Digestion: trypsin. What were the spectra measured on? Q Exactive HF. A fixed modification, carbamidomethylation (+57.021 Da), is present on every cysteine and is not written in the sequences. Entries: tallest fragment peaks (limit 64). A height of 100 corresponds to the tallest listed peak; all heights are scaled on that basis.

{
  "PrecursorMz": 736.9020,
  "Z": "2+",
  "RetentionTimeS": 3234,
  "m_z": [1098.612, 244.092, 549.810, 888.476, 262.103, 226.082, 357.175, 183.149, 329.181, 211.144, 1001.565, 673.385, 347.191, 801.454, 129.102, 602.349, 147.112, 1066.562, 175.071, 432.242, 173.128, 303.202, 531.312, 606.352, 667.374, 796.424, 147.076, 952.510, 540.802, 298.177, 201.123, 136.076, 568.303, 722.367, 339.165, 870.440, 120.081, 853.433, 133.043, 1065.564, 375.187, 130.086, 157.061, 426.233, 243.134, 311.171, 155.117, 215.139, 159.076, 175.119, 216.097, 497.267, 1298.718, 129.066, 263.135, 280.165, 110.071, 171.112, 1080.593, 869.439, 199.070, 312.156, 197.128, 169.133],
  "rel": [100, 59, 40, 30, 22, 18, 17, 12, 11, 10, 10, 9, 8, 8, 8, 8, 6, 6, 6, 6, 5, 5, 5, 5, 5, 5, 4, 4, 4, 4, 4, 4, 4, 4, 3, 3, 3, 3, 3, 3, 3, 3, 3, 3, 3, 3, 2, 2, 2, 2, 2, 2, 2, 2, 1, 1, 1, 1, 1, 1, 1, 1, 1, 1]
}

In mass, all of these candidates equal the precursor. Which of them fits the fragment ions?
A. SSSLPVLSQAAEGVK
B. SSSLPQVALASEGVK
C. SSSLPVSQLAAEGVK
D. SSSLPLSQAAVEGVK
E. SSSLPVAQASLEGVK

D, peptide SSSLPLSQAAVEGVK.

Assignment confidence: 0.99
Peak labels:
| m/z | ion |
|---|---|
| 147.112 | y1 |
| 303.202 | y3 |
| 432.242 | y4 |
| 531.312 | y5 |
| 602.349 | y6 |
| 673.385 | y7 |
| 888.476 | y9 |
| 1001.565 | y10 |
| 1098.612 | y11 |
| 549.810 | y11^2+ |
| 606.352 | y12^2+ |
| 1298.718 | y13 |
| 175.071 | b2 |
| 262.103 | b3 |
| 375.187 | b4 |
| 129.102 | y1-H2O |
| 130.086 | y1-NH3 |
| 1080.593 | y11-H2O |
| 540.802 | y11-H2O^2+ |
| 157.061 | b2-H2O |
| 244.092 | b3-H2O |
| 357.175 | b4-H2O |
| 853.433 | b9-H2O |
| 147.076 | a2 |
| 347.191 | a4 |
| 171.112 | AV internal |
| 173.128 | SL-CO internal |
| 183.149 | LP-CO internal |
| 201.123 | SL internal |
| 211.144 | LP internal |
| 216.097 | SQ internal |
| 280.165 | SLP-H2O internal |
| 298.177 | SLP internal |
| 311.171 | LSQ-H2O internal |
| 329.181 | LSQ internal |
| 426.233 | PLSQ internal |
| 497.267 | PLSQA internal |
| 568.303 | PLSQAA internal |